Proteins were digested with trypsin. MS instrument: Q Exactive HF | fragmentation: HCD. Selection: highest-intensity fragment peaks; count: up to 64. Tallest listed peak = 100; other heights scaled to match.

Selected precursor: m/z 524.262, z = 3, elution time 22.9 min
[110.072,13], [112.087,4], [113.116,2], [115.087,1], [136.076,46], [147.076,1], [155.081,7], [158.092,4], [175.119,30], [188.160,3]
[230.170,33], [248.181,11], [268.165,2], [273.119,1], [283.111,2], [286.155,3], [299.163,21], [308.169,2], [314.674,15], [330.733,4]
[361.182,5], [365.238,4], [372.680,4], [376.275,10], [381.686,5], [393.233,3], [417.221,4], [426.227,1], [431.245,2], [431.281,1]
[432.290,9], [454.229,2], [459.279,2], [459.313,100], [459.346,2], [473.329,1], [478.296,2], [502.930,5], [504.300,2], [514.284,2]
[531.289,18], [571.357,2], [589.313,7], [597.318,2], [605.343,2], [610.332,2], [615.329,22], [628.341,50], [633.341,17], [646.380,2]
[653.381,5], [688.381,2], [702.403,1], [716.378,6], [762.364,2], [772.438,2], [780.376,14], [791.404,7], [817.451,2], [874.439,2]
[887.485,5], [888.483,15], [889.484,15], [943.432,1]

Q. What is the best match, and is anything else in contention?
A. (tmt)-SGGTTM(ox)YPGIADR
P(correct): 99%
Competing matches: none

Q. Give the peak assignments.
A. 112.087 = imm. R-NH3, 136.076 = imm. Y, 155.081 = int PG, 158.092 = y1-NH3, 175.119 = y1, 230.170 = cleaved tag, 268.165 = int PGI, 273.119 = y2-NH3, 314.674 = y6²⁺, 361.182 = y3, 431.245 = b3, 454.229 = int PGIAD, 502.930 = parent-CH4SO³⁺, 514.284 = b4-H2O, 531.289 = y5, 605.343 = a5, 610.332 = y6-H2O, 615.329 = b5-H2O, 628.341 = y6, 633.341 = b5, 716.378 = b6-CH4SO, 762.364 = b6-H2O, 780.376 = b6, 791.404 = y7, 874.439 = y8-CH4SO, 943.432 = b7

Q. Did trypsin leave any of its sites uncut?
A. There are none.

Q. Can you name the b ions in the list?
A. b3, b5, b6 and b7.

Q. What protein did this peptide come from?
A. Beta-actin (A0A2D1N4Z5), residues 301 to 313; number of other genes with the same peptide: 2.

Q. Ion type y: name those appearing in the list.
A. y1, y3, y5, y6 and y7.